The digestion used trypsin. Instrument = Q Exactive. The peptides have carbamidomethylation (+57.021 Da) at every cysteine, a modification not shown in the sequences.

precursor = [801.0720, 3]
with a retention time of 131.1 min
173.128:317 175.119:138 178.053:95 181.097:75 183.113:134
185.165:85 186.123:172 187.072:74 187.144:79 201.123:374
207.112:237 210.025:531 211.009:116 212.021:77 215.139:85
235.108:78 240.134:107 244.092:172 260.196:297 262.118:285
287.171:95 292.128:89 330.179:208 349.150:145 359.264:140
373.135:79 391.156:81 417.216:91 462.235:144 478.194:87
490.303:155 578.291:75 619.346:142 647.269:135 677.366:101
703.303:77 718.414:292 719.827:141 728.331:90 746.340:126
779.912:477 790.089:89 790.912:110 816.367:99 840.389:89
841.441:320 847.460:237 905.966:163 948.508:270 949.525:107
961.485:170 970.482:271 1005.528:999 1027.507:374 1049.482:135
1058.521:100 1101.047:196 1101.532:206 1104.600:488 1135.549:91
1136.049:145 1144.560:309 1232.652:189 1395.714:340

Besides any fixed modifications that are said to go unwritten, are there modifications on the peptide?
None.

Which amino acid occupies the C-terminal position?
K (lysine).

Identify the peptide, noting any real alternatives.
ISFNEETGKYQVGTEVEMVIK, probability 0.99

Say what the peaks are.
- a2, 173.128
- b2-H2O, 183.113
- int GK, 186.123
- b2, 201.123
- int SF-CO, 207.112
- int SF, 235.108
- int NE, 244.092
- y2, 260.196
- int FN, 262.118
- int TGK, 287.171
- int YQ, 292.128
- b3-H2O, 330.179
- int SFN, 349.150
- y3, 359.264
- int NEE, 373.135
- b4, 462.235
- int SFNE, 478.194
- y4, 490.303
- y5, 619.346
- b6-NH3, 703.303
- y6, 718.414
- y14^2, 790.912
- y15^2, 841.441
- y7, 847.460
- y16^2, 905.966
- y8, 948.508
- y17-H2O^2, 961.485
- y17^2, 970.482
- y9, 1005.528
- y18^2, 1027.507
- y19^2, 1101.047
- y10, 1104.600
- y20-H2O^2, 1135.549
- y20-NH3^2, 1136.049
- y20^2, 1144.560
- y11, 1232.652
- y12, 1395.714

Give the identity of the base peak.
That peak, m/z 1005.528, is y9: the last 9 residues (GTEVEMVIK), charge 1+.

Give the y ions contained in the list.
y2, y3, y4, y5, y6, y7, y8, y9, y10, y11, y12, y14, y15, y16, y17, y18, y19 and y20.

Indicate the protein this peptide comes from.
dihydrolipoyllysine-residue acetyltransferase (ECC02_005820, A0A7J6Y4U5, Trypanosoma cruzi), residues 417 to 437; the same sequence is also encoded elsewhere (other genes: 2).

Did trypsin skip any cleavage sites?
The peptide has 1, after K9.